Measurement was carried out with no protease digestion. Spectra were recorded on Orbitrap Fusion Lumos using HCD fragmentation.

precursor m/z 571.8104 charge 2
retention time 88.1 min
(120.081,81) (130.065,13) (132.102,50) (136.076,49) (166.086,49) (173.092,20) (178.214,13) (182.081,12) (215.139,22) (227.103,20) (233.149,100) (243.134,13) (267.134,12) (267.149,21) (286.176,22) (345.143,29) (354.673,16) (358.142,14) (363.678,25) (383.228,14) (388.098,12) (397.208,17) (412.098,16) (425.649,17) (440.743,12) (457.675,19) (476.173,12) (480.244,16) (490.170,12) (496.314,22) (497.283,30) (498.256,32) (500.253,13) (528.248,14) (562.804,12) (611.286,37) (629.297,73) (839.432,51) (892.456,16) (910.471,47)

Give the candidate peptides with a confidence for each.
MPEGLTPLATL (good, 95%)

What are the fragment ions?
132.102 → y1
233.149 → y2
358.142 → b3
528.248 → b5
629.297 → b6
839.432 → b8
910.471 → b9
215.139 → y2-H2O
286.176 → y3-H2O
496.314 → y5-H2O
611.286 → b6-H2O
892.456 → b9-H2O
500.253 → a5
562.804 → precursor-H2O²⁺
173.092 → AT internal
227.103 → PE internal
383.228 → TPLA internal
397.208 → PEGL internal
498.256 → PEGLT internal

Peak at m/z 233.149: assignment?
At m/z 233.149: y2, corresponding to the last 2 residues (TL), charge 1+.

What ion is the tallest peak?
Peak at m/z 233.149, assigned y2: the last 2 residues (TL), charge 1+.

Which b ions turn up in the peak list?
b3, b5, b6, b8 and b9.